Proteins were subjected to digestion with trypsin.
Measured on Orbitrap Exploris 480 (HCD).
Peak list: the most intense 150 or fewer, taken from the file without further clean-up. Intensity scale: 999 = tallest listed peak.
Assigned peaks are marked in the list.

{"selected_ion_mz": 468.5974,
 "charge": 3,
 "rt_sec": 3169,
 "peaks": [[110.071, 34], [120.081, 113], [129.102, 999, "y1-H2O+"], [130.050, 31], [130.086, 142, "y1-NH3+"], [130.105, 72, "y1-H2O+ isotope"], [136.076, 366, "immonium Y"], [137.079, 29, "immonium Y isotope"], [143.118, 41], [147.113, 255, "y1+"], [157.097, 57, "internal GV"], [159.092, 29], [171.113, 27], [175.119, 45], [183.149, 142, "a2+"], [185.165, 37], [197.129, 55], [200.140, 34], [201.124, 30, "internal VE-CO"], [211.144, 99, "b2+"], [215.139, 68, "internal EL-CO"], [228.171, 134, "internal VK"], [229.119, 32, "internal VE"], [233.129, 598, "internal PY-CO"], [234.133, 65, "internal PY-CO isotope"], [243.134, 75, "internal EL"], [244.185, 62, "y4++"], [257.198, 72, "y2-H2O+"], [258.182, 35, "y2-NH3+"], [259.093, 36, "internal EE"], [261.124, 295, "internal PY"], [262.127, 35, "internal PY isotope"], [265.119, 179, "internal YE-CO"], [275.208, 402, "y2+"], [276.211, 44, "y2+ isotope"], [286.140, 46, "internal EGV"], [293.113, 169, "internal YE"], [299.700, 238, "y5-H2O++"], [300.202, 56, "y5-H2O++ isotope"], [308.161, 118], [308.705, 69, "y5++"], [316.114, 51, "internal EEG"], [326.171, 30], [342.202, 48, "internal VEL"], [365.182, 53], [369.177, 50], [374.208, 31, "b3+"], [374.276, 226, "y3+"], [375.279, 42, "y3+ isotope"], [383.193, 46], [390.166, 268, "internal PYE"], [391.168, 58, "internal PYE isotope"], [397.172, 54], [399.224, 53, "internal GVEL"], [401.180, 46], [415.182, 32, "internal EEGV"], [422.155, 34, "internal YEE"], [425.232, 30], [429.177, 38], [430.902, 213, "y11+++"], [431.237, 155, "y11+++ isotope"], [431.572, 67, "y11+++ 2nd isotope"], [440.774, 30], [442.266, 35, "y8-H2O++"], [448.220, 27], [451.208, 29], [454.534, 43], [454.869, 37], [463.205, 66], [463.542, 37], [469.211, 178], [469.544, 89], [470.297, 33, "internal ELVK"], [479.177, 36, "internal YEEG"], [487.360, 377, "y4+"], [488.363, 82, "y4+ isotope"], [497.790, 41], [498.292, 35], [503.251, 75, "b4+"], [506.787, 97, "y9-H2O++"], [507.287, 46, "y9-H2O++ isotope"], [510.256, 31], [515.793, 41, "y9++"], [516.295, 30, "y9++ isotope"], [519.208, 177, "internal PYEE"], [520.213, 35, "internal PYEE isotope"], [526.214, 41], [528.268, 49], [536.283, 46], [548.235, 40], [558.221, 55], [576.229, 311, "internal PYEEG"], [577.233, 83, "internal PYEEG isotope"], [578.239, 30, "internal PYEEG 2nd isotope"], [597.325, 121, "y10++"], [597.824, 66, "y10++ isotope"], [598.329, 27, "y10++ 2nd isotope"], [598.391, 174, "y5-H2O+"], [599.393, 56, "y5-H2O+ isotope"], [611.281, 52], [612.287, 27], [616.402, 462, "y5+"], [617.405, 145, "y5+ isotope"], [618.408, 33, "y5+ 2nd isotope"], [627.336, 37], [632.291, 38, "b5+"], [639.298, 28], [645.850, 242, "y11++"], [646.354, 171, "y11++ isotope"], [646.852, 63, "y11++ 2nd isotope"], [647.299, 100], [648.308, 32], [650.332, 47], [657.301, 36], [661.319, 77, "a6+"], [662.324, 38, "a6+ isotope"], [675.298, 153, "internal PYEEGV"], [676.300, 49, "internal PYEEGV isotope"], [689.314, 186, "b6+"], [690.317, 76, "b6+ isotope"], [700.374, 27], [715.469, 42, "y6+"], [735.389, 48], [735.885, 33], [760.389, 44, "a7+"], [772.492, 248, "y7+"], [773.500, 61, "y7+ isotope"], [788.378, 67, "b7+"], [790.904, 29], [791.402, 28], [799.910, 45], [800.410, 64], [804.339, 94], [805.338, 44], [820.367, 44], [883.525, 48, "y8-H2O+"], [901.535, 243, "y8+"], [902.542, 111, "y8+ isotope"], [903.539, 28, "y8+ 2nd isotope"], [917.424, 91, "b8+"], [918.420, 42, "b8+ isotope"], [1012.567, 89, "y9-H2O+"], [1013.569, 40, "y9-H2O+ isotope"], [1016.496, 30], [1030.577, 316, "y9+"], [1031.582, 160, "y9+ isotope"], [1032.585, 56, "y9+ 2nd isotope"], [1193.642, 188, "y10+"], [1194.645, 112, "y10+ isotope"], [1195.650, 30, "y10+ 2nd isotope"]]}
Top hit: IPYEEGVELVKK
P(correct): 0.99
Next best: nothing close
Monoisotopic mass: 1402.7708 Da | Intensity explained: 82% | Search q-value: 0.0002 | Order not fixed by the main ion series: none